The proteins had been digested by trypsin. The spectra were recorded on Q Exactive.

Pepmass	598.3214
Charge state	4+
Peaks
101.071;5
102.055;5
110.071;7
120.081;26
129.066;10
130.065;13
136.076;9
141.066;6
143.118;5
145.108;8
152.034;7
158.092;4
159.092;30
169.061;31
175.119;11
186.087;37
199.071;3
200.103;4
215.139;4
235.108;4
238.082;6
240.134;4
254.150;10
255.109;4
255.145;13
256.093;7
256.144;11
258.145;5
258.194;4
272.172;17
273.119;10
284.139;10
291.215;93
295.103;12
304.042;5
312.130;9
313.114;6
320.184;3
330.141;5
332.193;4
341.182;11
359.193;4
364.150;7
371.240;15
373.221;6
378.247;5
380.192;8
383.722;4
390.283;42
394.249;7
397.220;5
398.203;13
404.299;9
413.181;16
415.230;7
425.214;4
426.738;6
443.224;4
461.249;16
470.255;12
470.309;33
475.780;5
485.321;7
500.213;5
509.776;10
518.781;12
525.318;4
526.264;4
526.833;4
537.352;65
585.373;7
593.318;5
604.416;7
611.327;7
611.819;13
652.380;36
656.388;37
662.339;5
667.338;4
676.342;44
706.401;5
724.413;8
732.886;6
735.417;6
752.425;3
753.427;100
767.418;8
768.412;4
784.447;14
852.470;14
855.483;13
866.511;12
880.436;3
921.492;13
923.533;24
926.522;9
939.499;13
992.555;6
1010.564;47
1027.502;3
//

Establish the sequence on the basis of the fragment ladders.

Precursor m/z 598.3214, charge 4+, neutral mass 2389.256 Da.

Series: y; read from: C-terminus; start: water plus a proton (19.018):
y1 175.119: +156.101 = R
y2 272.172: +97.053 = P
y3 371.240: +99.068 = V
y4 470.309: +99.069 = V
y5 656.388: +186.079 = W
y6 784.447: +128.059 = Q
y7 855.483: +71.036 = A
y8 926.522: +71.039 = A
Between the last y ion and the whole peptide (MH+): 1463.74 = a gap, left open

b ladder (N-terminus first), start = proton (1.007):
b1 258.194: +257.187 = L/I with the terminal +144.10
b2 373.221: +115.027 = D
b4 611.327: +238.106 = a gap that could be H + T
b5 724.413: +113.086 = L/I
b6 852.470: +128.057 = Q
b7 939.499: +87.029 = S

Given the precursor mass, the b ion at 939.499 and the y ion at 926.522 break bonds that are 525.25 apart: a gap, left open

That gives (+144.10)-LD{238.106}LQS{525.25}AAQWVVPR; these steps do not settle the rest. Mass does not tell L from I, so L stands for either.

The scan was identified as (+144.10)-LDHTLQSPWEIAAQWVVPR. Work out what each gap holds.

The gap of 238.106 is HT, calculated 238.107.
The gap of 525.25 is PWEI, calculated 525.259.
Total: 2389.266 Da calculated, 2389.256 Da from the precursor.

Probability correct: 99%
Annotated peaks:
676.342 → b10^2
656.388 → y5
470.309 → y4
159.092 → immonium W
272.172 → y2
461.249 → b7-H2O^2
413.181 → internal PWE
371.240 → y3
852.470 → b6
784.447 → y6
611.819 → b9^2
921.492 → b7-H2O
255.145 → y2-NH3
855.483 → y7
939.499 → b7
470.255 → b7^2
518.781 → b8^2
175.119 → y1
509.776 → b8-H2O^2
926.522 → y8
767.418 → y6-NH3
724.413 → b5
145.108 → intact tag
110.071 → immonium H
611.327 → b4
732.886 → b11^2
373.221 → b2
426.738 → b6^2
593.318 → b4-H2O
101.071 → immonium Q
500.213 → internal SPWE
706.401 → b5-H2O
102.055 → immonium E
667.338 → b10-H2O^2
158.092 → y1-NH3
526.264 → internal PWEI
258.194 → b1
320.184 → y5-NH3^2